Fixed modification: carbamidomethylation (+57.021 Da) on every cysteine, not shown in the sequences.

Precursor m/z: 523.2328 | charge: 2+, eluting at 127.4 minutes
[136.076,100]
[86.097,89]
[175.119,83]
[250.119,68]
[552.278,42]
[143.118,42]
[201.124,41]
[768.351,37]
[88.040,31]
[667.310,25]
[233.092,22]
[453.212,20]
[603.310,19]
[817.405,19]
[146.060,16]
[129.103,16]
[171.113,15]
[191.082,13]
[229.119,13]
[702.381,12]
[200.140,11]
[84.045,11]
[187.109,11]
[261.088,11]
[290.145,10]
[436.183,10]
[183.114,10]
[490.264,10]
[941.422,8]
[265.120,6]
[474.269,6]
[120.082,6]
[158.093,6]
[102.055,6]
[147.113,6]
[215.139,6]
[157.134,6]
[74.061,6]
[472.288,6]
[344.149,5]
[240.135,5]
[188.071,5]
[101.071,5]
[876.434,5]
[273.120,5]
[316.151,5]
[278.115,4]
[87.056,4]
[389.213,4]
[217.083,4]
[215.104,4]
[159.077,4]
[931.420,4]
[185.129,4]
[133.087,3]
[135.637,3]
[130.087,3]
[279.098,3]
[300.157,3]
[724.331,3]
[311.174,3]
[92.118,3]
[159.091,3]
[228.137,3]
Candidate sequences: {"NYTDVYDR": "99%"}
Mods: none
Formula: C45H64N12O17
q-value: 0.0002
From protein: Guanine deaminase (GDA, A0ABI7ZYE9)
Residues: 260-267
Taxon: Felis catus
Order taken from the database: none
Interpreted peaks: 74.061 is immonium T, 87.056 is a1, 88.040 is immonium D, 136.076 is immonium Y, 158.093 is y1-NH3, 175.119 is y1, 187.109 is int. DV-CO, 215.104 is int. DV, 217.083 is int. TD, 250.119 is a2, 261.088 is b2-NH3, 265.120 is int. YT, 273.120 is y2-NH3, 278.115 is b2, 279.098 is int. YD, 290.145 is y2, 316.151 is int. TDV, 436.183 is y3-NH3, 453.212 is y3, 552.278 is y4, 667.310 is y5, 768.351 is y6, 931.420 is y7

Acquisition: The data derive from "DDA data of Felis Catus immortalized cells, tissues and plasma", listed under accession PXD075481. This sample is of Felis catus origin. The sample: material: brain tissue; health: healthy. Proteolysis was carried out with trypsin. Which instrument and fragmentation? Q Exactive HF and HCD.